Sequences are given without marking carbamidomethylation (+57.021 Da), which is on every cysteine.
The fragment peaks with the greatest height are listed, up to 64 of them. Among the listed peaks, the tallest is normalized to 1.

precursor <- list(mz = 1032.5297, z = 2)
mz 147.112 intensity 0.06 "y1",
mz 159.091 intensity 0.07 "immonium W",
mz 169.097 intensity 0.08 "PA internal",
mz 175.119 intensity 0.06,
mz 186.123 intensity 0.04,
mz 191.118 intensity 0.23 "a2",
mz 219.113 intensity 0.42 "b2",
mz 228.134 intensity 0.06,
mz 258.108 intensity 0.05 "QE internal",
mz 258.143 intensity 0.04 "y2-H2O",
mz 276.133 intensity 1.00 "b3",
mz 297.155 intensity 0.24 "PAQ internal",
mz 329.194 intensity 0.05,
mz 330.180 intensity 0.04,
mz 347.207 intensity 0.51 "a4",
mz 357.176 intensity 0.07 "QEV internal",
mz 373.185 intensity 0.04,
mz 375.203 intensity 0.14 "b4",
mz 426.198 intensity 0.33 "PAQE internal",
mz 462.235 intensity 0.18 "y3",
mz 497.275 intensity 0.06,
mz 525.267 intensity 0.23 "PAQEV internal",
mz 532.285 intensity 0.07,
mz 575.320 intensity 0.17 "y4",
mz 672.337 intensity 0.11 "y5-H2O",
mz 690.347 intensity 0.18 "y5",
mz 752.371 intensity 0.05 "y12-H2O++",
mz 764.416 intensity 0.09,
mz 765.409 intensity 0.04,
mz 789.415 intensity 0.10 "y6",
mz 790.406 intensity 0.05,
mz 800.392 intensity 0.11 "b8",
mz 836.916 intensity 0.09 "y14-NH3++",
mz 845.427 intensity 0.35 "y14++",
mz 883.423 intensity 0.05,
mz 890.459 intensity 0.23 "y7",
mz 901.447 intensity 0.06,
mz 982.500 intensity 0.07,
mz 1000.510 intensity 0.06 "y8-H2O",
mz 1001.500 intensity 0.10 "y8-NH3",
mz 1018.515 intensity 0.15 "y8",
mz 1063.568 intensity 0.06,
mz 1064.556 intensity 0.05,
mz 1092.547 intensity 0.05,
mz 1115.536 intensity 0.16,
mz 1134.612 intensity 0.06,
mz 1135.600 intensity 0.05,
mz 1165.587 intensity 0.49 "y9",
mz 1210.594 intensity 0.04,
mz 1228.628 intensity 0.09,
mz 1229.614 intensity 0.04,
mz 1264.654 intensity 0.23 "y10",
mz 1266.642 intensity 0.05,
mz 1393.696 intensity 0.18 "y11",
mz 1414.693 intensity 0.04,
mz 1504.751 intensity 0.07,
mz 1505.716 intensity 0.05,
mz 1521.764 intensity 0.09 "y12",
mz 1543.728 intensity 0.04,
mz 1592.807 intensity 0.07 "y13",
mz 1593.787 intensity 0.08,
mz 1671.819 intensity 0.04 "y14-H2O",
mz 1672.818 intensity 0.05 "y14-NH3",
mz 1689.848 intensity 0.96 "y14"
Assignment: AFGVPAQEVFQTVDLWEK, 0.99
Molecular formula: C97H142N22O28
Calculated monoisotopic mass: 2063.0364 Da
Mass error: +4.1 ppm
Explained intensity: 82%
Bonds covered: 15 of 17
From protein: Transgelin (100123559, A0A7M7G979)
Stretches of unproven order: A1-F2, W16-E17

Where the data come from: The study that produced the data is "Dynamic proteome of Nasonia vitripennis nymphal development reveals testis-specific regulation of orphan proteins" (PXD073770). Species of origin: Nasonia vitripennis. For digestion, trypsin was used. Acquisition was done on Q Exactive HF.